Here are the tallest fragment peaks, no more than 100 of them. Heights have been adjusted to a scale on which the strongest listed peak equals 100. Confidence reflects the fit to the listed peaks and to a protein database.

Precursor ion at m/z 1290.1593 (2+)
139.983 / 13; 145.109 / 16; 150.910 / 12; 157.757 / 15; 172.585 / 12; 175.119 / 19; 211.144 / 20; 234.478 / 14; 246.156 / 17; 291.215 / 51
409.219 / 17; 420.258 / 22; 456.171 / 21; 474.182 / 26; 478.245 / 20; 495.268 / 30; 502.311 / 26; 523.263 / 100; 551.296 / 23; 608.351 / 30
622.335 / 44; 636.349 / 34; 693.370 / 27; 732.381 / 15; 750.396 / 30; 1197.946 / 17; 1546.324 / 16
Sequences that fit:
- [+144.1021]-TYNLGTGTGYSVLQMVQAMEK[+144.1021]: 0.99
Calculated monoisotopic mass: 2578.3015 Da
Mass error: +1.0 ppm
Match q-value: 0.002
Observed mass: 2578.304 Da
Annotated peaks: b3 at 523.263, y1 at 291.215, y4 at 622.335, b4 at 636.349, y5 at 750.396, a3 at 495.268, a4 at 608.351, b5 at 693.370, y3 at 551.296, y2 at 420.258, b2 at 409.219, b1 at 246.156, cleaved tag at 145.109, y5-H2O at 732.381

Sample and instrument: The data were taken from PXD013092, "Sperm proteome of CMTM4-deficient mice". The sample material stems from Mus musculus. Experimental condition: material: sperm; itraq mix: Cmtm4 knockout and wild type. The enzyme used for digestion was trypsin. The experiment used Q Exactive as its mass spectrometer.